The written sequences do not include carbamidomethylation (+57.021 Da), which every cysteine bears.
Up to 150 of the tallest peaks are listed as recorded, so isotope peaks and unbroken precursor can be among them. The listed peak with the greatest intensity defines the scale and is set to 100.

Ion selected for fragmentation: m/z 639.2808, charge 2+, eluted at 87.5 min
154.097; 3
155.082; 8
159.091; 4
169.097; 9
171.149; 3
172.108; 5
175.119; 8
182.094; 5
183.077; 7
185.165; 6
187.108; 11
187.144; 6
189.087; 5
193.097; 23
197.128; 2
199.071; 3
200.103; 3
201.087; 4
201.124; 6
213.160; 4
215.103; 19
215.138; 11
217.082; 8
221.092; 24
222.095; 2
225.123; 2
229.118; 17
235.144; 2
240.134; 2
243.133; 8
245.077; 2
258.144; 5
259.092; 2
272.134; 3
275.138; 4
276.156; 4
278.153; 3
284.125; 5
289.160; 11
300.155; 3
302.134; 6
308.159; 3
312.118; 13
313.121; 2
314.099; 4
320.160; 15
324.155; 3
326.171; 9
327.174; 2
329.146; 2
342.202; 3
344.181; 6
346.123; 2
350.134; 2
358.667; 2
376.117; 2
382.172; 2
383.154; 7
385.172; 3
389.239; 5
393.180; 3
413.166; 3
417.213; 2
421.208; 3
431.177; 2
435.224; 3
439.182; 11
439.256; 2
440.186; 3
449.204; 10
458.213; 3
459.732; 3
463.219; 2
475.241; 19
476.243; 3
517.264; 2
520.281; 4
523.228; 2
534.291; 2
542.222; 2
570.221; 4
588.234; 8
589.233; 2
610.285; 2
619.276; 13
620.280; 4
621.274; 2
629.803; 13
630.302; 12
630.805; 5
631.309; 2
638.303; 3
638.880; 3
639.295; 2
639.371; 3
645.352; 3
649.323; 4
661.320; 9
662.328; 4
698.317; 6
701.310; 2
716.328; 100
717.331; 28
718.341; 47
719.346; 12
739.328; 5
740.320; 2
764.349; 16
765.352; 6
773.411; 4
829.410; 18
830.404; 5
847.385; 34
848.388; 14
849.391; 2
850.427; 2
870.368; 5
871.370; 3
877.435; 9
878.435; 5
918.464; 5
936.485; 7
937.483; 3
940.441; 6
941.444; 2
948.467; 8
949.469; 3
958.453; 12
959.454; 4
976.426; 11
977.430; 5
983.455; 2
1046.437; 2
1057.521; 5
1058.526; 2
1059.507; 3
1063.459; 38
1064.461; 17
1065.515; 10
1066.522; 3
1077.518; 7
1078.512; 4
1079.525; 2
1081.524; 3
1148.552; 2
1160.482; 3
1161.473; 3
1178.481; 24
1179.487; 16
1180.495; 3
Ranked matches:
* VDSEEGWWNR, probability 0.99
Elemental formula: C56H76N16O19
Cleavages seen: 9 of 9
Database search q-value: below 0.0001
Protein: Glutamine synthetase (glnA, O66514)
Fragment annotation:
imm W 159.091
y1+ 175.119
a2+ 187.108
b2+ 215.103
y2-NH3+ 272.134
b3-H2O+ 284.125
y2+ 289.160
b3+ 302.134
internal SEE 346.123
b4-H2O+ 413.166
b4+ 431.177
y3-NH3+ 458.213
y3+ 475.241
y3+ 13C 476.243
y8-H2O++ 523.228
y4+ 661.320
y4+ 13C 662.328
y5-NH3+ 701.310
y5+ 718.341
y5+ 13C 719.346
y6+ 847.385
y6+ 13C 848.388
y6+ 13C2 849.391
y7+ 976.426
y7+ 13C 977.430
y8-NH3+ 1046.437
y8+ 1063.459
y8+ 13C 1064.461
y9-H2O+ 1160.482
y9+ 1178.481
y9+ 13C 1179.487
y9+ 13C2 1180.495
Likely also present: GYVELPPEDMK, 2+, precursor 639.31. Ions: b2+ 221.092, y2+ 278.153, b3+ 320.160, y3+ 393.180, b4+ 449.204, y5+ 619.276, y6+ 716.328, y7+ 829.410, y8+ 958.453, y9+ 1057.521

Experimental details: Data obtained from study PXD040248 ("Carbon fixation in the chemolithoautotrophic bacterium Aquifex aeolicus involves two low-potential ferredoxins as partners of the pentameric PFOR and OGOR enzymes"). Taxonomy: Aquifex aeolicus. Sample conditions: strain: VF5; material: cells; medium: SME mineral medium with thiosulfate under H2/CO2; time: late exponential phase; extract: total protein extract (5% SDS), S-Trap digestion. The peptides come from proteins digested with trypsin. Mass spectrometer Q Exactive, fragmentation HCD.